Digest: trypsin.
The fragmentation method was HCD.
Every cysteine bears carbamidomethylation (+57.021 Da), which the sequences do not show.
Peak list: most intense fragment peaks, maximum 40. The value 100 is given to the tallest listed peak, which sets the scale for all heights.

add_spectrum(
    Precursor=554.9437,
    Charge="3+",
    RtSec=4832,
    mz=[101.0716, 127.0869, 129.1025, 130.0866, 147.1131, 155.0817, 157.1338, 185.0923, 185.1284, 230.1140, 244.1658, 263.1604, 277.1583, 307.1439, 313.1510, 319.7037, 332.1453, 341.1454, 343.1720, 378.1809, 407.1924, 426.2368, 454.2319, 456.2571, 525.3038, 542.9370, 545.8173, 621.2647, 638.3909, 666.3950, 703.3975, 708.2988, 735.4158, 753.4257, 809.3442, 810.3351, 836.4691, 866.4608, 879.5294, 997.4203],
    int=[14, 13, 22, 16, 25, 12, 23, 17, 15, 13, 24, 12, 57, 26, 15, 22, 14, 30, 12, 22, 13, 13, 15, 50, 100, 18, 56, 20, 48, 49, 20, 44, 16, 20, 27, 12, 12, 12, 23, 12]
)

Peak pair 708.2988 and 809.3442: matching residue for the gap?
With a residue mass of 101.0477, threonine (T) matches the gap of 101.0454.

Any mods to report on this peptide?
No, there is none to report.

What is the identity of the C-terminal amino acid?
Lysine, i.e. K.

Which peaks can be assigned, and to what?
147.1131	y(1) +K
307.1439	y(2) +C
378.1809	y(3) +A
621.2647	y(5) +NE
708.2988	y(6) +S
809.3442	y(7) +T
997.4203	y(9) +ST
343.1720	b(3) +DAR
456.2571	b(4) +L
277.1583	b(5)²⁺ +P
666.3950	b(6) +L
753.4257	b(7) +S
129.1025	y(1)-H2O
130.0866	y(1)-NH3
735.4158	b(7)-H2O
836.4691	b(8)-H2O

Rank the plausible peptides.
1. DARLPLSTTSNEACK [0.99]

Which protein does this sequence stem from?
Tetratricopeptide repeat protein 38 (TTC38, Q5R3I4), residues 15 to 29.

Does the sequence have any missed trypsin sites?
1, on the C-terminal side of R3.

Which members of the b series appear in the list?
b3, b4, b5, b6 and b7.

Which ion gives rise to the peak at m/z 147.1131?
The identity of the m/z 147.1131 peak is y(1): the last residue (K), charge 1+.